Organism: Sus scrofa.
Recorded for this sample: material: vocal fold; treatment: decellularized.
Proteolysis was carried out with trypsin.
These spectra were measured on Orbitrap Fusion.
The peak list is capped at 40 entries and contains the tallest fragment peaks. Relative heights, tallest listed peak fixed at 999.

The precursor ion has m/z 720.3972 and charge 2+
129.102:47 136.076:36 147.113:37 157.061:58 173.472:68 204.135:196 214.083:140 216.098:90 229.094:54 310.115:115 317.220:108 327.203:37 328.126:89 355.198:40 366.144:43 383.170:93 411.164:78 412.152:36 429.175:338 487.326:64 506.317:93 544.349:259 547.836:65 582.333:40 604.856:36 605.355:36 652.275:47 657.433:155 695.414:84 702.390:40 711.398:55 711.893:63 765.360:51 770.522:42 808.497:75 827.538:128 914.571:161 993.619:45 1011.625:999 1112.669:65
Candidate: [+27.9949]-AGGNTPSGLLGGLLGK - 0.70; or something else - 0.30
Precursor neutral mass: 1438.780 Da
Peak assignments:
129.102 47 y1-H2O
136.076 36 none
147.113 37 y1
157.061 58 b2
173.472 68 none
204.135 196 y2
214.083 140 b3
216.098 90 internal NT
229.094 54 internal GGN
310.115 115 b4-H2O
317.220 108 y3
327.203 37 none
328.126 89 b4
355.198 40 internal PSGL
366.144 43 none
383.170 93 none
411.164 78 b5-H2O
412.152 36 b5-NH3
429.175 338 b5
487.326 64 y5
506.317 93 y11(2+)
544.349 259 y6
547.836 65 y12-H2O(2+)
582.333 40 none
604.856 36 y13-H2O(2+)
605.355 36 y13-NH3(2+)
652.275 47 b8-H2O
657.433 155 y7
695.414 84 none
702.390 40 none
711.398 55 parent-H2O(2+)
711.893 63 parent-NH3(2+)
765.360 51 b9-H2O
770.522 42 y8
808.497 75 none
827.538 128 y9
914.571 161 y10
993.619 45 y11-H2O
1011.625 999 y11
1112.669 65 y12